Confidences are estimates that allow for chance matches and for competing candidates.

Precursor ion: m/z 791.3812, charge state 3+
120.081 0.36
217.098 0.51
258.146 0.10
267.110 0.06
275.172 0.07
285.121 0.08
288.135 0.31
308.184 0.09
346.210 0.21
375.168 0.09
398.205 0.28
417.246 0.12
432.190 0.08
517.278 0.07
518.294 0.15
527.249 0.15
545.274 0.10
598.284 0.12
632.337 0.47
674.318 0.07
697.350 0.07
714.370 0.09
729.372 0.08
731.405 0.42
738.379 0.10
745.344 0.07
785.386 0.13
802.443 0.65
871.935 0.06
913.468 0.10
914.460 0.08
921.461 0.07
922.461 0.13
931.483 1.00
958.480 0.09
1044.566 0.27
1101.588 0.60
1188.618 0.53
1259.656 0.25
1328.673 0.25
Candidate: QAEEATDTVLAANHDATTSSALR [uncertain]
Neutral mass: 2371.122 Da
Peak labels: y5-H2O++ 258.146, y14++ 714.370, prec-H2O+++ 785.386, y17++ 871.935, y18-H2O++ 913.468, y9 921.461, y18++ 922.461

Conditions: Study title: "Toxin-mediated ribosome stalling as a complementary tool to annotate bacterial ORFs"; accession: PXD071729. The sample derives from Mycobacterium tuberculosis H37Rv. Digestion protease: trypsin. Tandem mass spectra were obtained on Orbitrap Eclipse.